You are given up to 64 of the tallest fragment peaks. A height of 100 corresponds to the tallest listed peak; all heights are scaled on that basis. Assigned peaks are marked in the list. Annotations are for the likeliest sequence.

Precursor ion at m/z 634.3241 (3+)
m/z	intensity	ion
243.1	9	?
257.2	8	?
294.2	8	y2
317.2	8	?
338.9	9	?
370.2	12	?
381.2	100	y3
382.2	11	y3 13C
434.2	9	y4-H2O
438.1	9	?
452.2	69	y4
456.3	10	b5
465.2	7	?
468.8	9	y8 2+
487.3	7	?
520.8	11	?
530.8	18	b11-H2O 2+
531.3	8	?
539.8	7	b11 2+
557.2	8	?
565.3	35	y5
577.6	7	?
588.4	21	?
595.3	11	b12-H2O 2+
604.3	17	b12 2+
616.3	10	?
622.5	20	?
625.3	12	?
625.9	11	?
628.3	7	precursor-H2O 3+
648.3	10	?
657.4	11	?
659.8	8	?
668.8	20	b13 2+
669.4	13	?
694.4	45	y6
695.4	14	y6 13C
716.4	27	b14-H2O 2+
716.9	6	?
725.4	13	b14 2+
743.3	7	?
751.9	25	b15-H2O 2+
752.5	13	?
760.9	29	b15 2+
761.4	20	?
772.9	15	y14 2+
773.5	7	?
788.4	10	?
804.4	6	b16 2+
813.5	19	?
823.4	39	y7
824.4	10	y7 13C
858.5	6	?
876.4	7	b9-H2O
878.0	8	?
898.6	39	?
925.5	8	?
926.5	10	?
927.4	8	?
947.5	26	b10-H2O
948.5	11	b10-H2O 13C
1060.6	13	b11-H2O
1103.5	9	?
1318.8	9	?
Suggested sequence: EGGIVSHLTALEEIASM[+15.9949]K
Reliability: secure
PTMs: oxidation on M17
Formula: C81H137N21O29S
Precursor error: -5.6 ppm
Share of listed intensity explained: 60%
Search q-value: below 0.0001
From protein: Plasma membrane ATPase (AB1Y20_014485, A0AB34IDV0)
Location: 297-314
Observed mass: 1899.950 Da
Residues whose order the peaks leave open: E1-I4, S6-A10, M17-K18

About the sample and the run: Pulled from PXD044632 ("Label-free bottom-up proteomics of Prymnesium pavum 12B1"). The sample derives from Prymnesium parvum. The sample: strain: 12B1; material: lyophilized cell pellet; extract: tryptic peptides (urea/SDS lysate). Digestion was done with trypsin. Fragmentation was carried out by CID, with Orbitrap Fusion as the instrument. Fragment masses are of low resolution, good to about 0.5 m/z.